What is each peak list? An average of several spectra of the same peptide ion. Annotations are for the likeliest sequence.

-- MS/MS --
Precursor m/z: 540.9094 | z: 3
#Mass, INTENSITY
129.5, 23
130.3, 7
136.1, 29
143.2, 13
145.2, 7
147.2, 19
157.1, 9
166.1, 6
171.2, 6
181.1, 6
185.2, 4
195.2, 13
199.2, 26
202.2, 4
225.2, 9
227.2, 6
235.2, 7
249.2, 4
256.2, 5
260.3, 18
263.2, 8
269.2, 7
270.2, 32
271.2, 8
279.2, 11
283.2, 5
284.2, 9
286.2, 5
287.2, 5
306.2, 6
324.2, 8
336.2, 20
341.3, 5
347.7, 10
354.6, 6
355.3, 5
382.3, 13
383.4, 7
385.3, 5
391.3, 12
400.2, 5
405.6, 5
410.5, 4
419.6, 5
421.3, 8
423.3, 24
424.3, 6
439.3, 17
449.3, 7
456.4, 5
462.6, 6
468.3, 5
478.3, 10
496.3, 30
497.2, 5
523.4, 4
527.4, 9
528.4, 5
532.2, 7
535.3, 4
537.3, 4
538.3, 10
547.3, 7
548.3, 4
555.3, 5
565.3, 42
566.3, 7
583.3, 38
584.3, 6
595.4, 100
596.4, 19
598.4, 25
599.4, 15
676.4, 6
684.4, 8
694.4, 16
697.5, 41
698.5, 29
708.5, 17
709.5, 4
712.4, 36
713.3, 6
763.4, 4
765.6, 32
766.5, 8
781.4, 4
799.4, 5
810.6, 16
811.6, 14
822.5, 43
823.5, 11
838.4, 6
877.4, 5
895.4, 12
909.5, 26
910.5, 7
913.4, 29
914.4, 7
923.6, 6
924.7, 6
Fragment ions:
imm(Y)	136.1
y1	147.2
b2	195.2
y2	260.3
b3-H2O	306.2
b3	324.2
b8-H2O++	391.3
b8++	400.2
y3	423.3
y3 13C	424.3
b4	439.3
b5-H2O	478.3
b5	496.3
b5 13C	497.2
y4	538.3
b6-H2O	565.3
b6-H2O 13C	566.3
b6	583.3
b6 13C	584.3
y5	595.4
y5 13C	596.4
b7-H2O	694.4
y6	708.5
y6 13C	709.5
b7	712.4
b7 13C	713.3
y7	765.6
y7 13C	766.5
b8-H2O	781.4
b8	799.4
y8	822.5
y8 13C	823.5
b9-H2O	838.4
b10-H2O	895.4
y9	909.5
y9 13C	910.5
b10	913.4
b10 13C	914.4
Putative peptide: HGEDGSESGGIGDYLK
Confidence: almost certain, 99%
Formula: C67H101N19O28
Order not fixed by the main ion series: H1-G2

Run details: The sample comes from Zea mays. Fragmentation = HCD. MS2 resolution: low (0.5 m/z tolerance).